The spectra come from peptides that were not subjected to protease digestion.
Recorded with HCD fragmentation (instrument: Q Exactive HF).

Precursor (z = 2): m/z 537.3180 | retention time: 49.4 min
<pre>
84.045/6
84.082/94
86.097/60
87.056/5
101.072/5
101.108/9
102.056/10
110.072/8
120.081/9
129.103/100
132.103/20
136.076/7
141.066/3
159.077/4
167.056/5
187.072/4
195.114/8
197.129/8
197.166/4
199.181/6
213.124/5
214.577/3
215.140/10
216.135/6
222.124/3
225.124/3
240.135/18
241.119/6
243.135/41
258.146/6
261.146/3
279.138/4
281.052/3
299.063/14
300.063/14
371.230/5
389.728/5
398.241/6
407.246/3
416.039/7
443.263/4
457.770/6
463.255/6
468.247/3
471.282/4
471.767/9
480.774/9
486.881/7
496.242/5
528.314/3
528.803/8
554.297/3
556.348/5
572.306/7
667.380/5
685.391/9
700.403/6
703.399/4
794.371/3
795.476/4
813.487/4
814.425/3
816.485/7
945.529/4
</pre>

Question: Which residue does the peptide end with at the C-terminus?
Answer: Leucine or isoleucine [L/I].

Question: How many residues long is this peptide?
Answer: Peptide length = 9 residues.

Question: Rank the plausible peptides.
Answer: KELNSKLEL (very strong, 99%)

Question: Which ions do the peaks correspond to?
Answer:
ion	m/z
imm(E-H2O)	84.045
imm(K-NH3)	84.082
imm(L/I)	86.097
imm(N)	87.056
a(1)	101.108
imm(E)	102.056
y(1)	132.103
b(2)-H2O	240.135
b(2)-NH3	241.119
y(2)-H2O	243.135
b(2)	258.146
y(2)	261.146
b(3)	371.230
b(7)-H2O²⁺	398.241
b(7)²⁺	407.246
LNSK internal	443.263
b(8)-NH3²⁺	463.255
b(4)-NH3	468.247
b(8)²⁺	471.767
parent-H2O²⁺	528.314
parent-NH3²⁺	528.803
b(5)-H2O	554.297
b(5)	572.306
y(6)-H2O	685.391
b(6)	700.403
y(6)	703.399
b(7)-H2O	795.476
b(7)	813.487
y(7)	816.485
y(8)	945.529